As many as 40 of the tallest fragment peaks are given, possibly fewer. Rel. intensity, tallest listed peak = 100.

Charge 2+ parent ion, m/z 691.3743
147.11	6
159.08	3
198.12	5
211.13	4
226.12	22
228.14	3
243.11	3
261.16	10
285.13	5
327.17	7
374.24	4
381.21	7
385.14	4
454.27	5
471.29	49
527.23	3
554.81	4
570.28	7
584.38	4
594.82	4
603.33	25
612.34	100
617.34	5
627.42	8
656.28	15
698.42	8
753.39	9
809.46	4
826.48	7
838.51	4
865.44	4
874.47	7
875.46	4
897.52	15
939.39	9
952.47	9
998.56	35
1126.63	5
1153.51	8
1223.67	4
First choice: ASPQTAQNLPLNK
Match confidence: very strong, 99%
Could also be: none found
Chemical formula: C59H100N18O20
Monoisotopic mass: 1380.7361 Da
Precursor mass error: -1.5 ppm
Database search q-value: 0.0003
Species: Arabidopsis thaliana
Stretches of unproven order: A1-S2
Peak annotations:
y1 147.11
y2 261.16
y3 374.24
y4 471.29
y5 584.38
y6 698.42
y7 826.48
y8 897.52
y9 998.56
y10 1126.63
y11 1223.67
y11++ 612.34
b2 159.08
y4-NH3 454.27
y7-NH3 809.46
y10-H2O++ 554.81
y11-H2O++ 603.33
a3 228.14
int. PQ-CO 198.12
int. PQ 226.12
int. QN 243.11
int. PQT 327.17

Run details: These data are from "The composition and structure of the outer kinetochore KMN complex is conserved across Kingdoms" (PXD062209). Species: Arabidopsis thaliana. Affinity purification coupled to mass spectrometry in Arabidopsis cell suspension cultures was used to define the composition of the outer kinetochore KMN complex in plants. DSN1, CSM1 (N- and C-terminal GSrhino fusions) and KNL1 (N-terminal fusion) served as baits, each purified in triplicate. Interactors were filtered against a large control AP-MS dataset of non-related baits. Recorded for this sample: material: cell suspension culture; extract: GSrhino affinity purification, on-bead digest. Proteolysis: trypsin. The data come from Q Exactive.